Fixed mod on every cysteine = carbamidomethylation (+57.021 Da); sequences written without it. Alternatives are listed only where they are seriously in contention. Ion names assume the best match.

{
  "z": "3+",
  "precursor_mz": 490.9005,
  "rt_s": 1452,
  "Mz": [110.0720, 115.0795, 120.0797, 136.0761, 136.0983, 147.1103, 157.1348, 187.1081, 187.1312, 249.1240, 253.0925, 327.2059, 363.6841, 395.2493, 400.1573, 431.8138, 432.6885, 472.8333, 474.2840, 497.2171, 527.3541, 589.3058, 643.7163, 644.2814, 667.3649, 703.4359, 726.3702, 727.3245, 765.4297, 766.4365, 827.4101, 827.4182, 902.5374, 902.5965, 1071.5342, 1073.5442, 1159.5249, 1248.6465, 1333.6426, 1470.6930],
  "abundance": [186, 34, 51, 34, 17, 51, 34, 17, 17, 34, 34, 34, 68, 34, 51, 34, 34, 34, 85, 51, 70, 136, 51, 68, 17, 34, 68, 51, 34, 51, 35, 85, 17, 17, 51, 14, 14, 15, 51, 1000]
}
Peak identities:
| m/z | ion |
|---|---|
| 110.0720 | imm. H |
| 120.0797 | imm. F |
| 253.0925 | b2 |
| 363.6841 | y5++ |
| 400.1573 | b3 |
| 432.6885 | b7-H2O++ |
| 474.2840 | y3 |
| 497.2171 | b4 |
| 589.3058 | y4 |
| 644.2814 | b5 |
| 726.3702 | y5 |
| 727.3245 | b6-H2O |
| 827.4182 | y6 |
| 1071.5342 | y8 |
| 1333.6426 | y10 |
| 1470.6930 | precursor |
Putative IDs:
#1 HDFPFTHDWLR: high
Modifications: none
Mass error: -3.0 ppm
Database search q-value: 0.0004
Observed mass: 1469.680 Da
Order not shown by the fragments: W9-R11

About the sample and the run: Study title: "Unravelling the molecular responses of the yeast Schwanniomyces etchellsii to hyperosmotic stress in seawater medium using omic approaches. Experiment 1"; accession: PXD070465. Cells lysed, protein cleaned on 1D SDS-PAGE gel, trypsin digestion; nanoLC C18, 45 min gradient, TripleTOF 6600plus in SWATH mode, spectral library from gel slices. Experimental condition: organism: Schwanniomyces etchellsii; strain: CECT 11406; material: yeast cells. Proteolysis was carried out with trypsin. Instrument | TripleTOF 6600+.